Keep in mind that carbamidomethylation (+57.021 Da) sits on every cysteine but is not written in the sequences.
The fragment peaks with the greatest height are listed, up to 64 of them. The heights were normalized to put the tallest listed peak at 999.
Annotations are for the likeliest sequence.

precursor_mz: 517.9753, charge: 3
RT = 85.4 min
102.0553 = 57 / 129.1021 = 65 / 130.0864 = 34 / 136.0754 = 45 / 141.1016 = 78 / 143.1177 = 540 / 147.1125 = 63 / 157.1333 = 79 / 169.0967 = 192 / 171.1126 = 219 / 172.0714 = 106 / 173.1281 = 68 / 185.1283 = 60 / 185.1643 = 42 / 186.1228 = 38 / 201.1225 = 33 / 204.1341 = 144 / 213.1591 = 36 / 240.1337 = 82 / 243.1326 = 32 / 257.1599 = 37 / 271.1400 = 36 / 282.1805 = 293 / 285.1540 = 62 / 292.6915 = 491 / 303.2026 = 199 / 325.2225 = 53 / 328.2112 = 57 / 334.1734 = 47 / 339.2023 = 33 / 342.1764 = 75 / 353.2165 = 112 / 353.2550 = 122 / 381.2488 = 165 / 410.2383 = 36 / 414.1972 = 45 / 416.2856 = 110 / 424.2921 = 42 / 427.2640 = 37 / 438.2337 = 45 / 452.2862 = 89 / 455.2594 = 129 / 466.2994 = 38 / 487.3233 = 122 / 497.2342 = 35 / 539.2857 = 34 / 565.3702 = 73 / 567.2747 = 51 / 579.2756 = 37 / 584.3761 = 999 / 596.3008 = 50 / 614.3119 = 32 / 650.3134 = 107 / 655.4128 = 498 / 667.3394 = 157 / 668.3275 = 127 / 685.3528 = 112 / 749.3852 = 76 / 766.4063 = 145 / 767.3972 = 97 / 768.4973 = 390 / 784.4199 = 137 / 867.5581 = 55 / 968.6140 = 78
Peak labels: E immonium (102.0553), y1-H2O (129.1021), y1-NH3 (130.0864), internal AP-CO (141.1016), a2 (143.1177), y1 (147.1125), internal IA-CO (157.1333), internal AP (169.0967), b2 (171.1126), internal GN (172.0714), internal TV-CO (173.1281), internal IA (185.1283), internal VI-CO (185.1643), y2-H2O (186.1228), internal TV (201.1225), y2 (204.1341), internal VI (213.1591), internal APA (240.1337), internal IE (243.1326), internal VGN (271.1400), internal IAP (282.1805), internal GNI (285.1540), y6++ (292.6915), y3 (303.2026), y7++ (328.2112), b4 (342.1764), internal IAPA (353.2165), internal VIAP (381.2488), internal GNIE (414.1972), y4 (416.2856), a5 (427.2640), b5-NH3 (438.2337), b5 (455.2594), y5 (487.3233), b6-NH3 (567.2747), y6 (584.3761), y7 (655.4128), b7-H2O (667.3394), b7-NH3 (668.3275), b7 (685.3528), b8-H2O (766.4063), b8-NH3 (767.3972), y8 (768.4973), b8 (784.4199), y9 (867.5581), y10 (968.6140)
Plausible peptides:
  AVGNIETVIAPALVGK [confident, 99%]
Modifications: none
Monoisotopic mass: 1550.9032 Da
Precursor mass error: +0.6 ppm
Backbone bonds with an ion: 13 of 15
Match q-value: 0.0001
Measured neutral mass: 1550.904 Da

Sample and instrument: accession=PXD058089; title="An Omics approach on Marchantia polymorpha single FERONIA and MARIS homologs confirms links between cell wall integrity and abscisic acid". Sample source (organism): Marchantia polymorpha. Recorded for this sample: run type: fraction series; material: thallus with rhizoids; pooled conditions: Tak-1, Tak-2, Mpfer-1, Mpmri-1; extract: strong cation exchange fractionation; fraction: SCX fraction 5. Protein cleavage by trypsin. Peptides were fragmented with HCD and the spectra were recorded on Q Exactive Plus.